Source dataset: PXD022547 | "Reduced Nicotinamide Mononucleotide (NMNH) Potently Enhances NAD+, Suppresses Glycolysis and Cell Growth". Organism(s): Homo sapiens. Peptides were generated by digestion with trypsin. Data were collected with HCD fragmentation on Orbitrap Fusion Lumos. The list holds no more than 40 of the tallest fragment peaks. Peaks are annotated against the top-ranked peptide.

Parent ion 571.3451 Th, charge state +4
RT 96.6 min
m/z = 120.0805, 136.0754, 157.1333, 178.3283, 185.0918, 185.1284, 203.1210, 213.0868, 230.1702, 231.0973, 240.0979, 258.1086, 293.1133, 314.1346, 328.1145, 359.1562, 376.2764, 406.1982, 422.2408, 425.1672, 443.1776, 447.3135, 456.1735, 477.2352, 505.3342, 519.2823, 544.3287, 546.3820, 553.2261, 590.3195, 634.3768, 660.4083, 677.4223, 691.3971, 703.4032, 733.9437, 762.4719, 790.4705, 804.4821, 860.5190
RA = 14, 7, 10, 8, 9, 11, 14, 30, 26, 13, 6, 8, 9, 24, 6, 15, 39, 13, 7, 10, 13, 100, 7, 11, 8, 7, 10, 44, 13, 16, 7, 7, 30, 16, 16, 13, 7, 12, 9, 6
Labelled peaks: 447.3135: y2+; 546.3820: y3+; 376.2764: y1+; 677.4223: y4+; 230.1702: tag ion; 590.3195: b5+; 703.4032: b6+; 691.3971: internal-FK(tmt)EG; 120.0805: imm. F; 406.1982: internal-IYE; 733.9437: y9++; 185.1284: b2+; 477.2352: internal-AIYE; 157.1333: a2+; 544.3287: internal-K(tmt)EG; 293.1133: internal-YE; 505.3342: internal-FK(tmt); 136.0754: imm. Y; 634.3768: internal-FK(tmt)E; 660.4083: y8++; 519.2823: internal-IYEL
Proposed sequence: IAIYELLFK(tmt)EGVMVAK(tmt) 0.99
Mods: a TMT 6/10/11-plex tag on K9 and a TMT 6/10/11-plex tag on K16
Molecular formula: C103[13C]8H182N20[15N]2O26S
Theoretical neutral mass: 2281.3525 Da
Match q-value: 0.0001
From protein: Small ribosomal subunit protein eS10 (RPS10, P46783)
Species: Homo sapiens
Precursor neutral mass: 2281.351 Da
Residues whose order the peaks leave open: I1-A2, I3-E5, K9-V12